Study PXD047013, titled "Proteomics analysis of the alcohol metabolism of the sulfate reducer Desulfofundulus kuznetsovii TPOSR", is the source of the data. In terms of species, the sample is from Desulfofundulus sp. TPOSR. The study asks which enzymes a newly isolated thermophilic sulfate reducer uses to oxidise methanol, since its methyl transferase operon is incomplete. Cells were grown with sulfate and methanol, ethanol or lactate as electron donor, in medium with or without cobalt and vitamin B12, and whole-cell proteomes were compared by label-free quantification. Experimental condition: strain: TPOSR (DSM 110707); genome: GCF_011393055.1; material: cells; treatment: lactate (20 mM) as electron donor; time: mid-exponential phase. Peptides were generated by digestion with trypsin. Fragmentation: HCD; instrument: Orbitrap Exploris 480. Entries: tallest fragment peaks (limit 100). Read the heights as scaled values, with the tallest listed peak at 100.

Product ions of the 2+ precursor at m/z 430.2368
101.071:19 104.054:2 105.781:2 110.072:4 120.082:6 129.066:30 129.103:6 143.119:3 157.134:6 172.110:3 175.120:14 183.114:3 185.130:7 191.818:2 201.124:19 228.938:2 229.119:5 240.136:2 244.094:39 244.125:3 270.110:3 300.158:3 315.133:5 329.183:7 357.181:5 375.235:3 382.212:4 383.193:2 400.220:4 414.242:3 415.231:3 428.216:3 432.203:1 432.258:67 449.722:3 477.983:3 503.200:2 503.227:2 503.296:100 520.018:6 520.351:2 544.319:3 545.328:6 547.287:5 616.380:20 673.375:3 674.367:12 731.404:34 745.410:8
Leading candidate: GADLAGSLR
Estimated probability: 0.99
Other candidates: none
Modifications: none
Chemical formula: C35H62N12O13
Explained intensity: 78%
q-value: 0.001
Assignments: 175.120 y1 +R; 375.235 y3 +SL; 432.258 y4 +G; 503.296 y5 +A; 616.380 y6 +L; 731.404 y7 +D; 129.066 b2 +GA; 244.094 b3 +D; 357.181 b4 +L; 428.216 b5 +A; 415.231 y4-NH3; 101.071 a2; 329.183 a4; 400.220 a5; 157.134 LA-CO internal; 183.114 SL-H2O internal; 185.130 LA internal; 201.124 SL internal; 229.119 DL internal; 300.158 ADL internal